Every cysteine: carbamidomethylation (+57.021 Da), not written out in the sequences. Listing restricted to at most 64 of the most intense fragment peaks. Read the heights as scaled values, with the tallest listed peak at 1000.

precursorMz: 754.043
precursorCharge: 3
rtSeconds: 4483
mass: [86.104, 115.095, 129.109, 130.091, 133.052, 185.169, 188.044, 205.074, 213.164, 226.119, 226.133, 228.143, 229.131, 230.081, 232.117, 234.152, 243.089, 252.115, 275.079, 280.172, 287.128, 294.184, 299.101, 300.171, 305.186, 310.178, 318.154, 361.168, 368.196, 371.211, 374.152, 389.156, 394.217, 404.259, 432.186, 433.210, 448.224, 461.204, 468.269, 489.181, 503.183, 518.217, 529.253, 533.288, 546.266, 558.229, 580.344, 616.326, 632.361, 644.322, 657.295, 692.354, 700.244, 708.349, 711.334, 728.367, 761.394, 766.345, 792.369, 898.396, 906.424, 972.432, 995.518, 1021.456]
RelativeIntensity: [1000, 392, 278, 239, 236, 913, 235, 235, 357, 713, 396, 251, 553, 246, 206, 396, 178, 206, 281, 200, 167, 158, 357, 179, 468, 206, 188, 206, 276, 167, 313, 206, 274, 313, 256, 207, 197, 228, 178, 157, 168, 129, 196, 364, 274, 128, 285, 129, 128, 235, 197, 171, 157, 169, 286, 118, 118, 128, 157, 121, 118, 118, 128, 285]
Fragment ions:
234.152  y(2) +SK
305.186  y(3) +A
404.259  y(4) +V
533.288  y(5) +E
632.361  y(6) +V
792.369  y(7) +C
906.424  y(8) +N
1021.456  y(9) +D
213.164  b(2) +IV
644.322  b(7)
130.091  y(1)-NH3
580.344  b(7)-CH4SO
185.169  a(2)
374.152  int NCV
489.181  int DNCV
503.183  int IDNC
Call: IVAGVGM(ox)PQVSAIDNCVEVASK [0.90]
Modifications: oxidation on M7
Intensity explained: 30%
Taxon: Helicobacter pylori
Precursor neutral mass: 2259.107 Da

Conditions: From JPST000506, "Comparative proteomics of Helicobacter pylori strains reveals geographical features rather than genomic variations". Protease used: trypsin.